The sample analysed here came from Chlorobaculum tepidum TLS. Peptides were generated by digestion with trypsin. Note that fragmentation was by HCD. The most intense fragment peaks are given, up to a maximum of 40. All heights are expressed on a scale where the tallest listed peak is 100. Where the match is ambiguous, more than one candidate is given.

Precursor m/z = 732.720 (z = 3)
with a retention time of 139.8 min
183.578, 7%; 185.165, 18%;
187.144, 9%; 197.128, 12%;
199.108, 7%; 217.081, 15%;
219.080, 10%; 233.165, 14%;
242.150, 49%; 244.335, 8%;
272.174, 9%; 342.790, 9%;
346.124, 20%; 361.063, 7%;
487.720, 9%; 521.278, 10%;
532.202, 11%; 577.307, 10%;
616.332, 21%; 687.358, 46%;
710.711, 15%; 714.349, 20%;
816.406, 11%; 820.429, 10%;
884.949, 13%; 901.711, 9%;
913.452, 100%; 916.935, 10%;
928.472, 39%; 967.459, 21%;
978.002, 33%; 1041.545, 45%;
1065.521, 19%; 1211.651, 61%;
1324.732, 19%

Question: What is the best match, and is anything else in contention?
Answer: GAIVSEEWIGIKPEPGNFPR (secure)

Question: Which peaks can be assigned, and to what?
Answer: 217.081 internal-SE; 242.150 b3; 272.174 y2; 346.124 internal-SEE; 521.278 y9^2; 532.202 internal-SEEW; 687.358 y6; 816.406 y7; 820.429 y14^2; 884.949 y15^2; 913.452 y8; 928.472 y16^2; 978.002 y17^2; 1041.545 y9; 1211.651 y11; 1324.732 y12

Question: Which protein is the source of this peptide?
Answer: DprA/SMF protein, putative DNA processing factor (dprA, Q8KFR7), residues 228 to 247.